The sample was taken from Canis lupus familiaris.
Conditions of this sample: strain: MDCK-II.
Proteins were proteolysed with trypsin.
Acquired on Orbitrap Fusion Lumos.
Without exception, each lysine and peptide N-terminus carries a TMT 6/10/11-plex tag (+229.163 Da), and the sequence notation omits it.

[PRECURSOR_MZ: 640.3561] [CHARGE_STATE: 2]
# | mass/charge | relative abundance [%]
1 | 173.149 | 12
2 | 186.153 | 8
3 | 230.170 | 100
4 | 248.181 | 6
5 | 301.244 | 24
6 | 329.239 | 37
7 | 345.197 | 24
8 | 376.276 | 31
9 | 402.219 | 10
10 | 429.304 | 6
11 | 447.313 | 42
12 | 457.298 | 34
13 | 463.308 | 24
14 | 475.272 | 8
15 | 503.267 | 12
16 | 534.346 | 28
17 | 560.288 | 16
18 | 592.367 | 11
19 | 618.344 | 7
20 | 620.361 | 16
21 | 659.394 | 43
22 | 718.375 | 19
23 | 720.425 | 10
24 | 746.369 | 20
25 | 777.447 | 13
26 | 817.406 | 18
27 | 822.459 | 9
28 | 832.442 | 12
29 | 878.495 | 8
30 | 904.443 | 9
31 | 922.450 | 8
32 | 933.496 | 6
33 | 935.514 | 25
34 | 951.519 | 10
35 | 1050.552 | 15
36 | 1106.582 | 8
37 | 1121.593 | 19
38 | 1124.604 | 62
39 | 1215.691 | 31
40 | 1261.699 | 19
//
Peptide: DGTGWASK [confident]
PTMs: only the fixed ones | Calculated monoisotopic mass: 1278.6974 Da | Backbone bonds with an ion: 7 of 7 | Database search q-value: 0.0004 | Observed mass: 1278.698 Da | Residues the ladder does not order: none
Annotation:
376.276	y1 +K
463.308	y2 +S
534.346	y3 +A
720.425	y4 +W
777.447	y5 +G
878.495	y6 +T
935.514	y7 +G
345.197	b1 +D
402.219	b2 +G
503.267	b3 +T
560.288	b4 +G
746.369	b5 +W
817.406	b6 +A
904.443	b7 +S
475.272	a3
718.375	a5
230.170	cleaved tag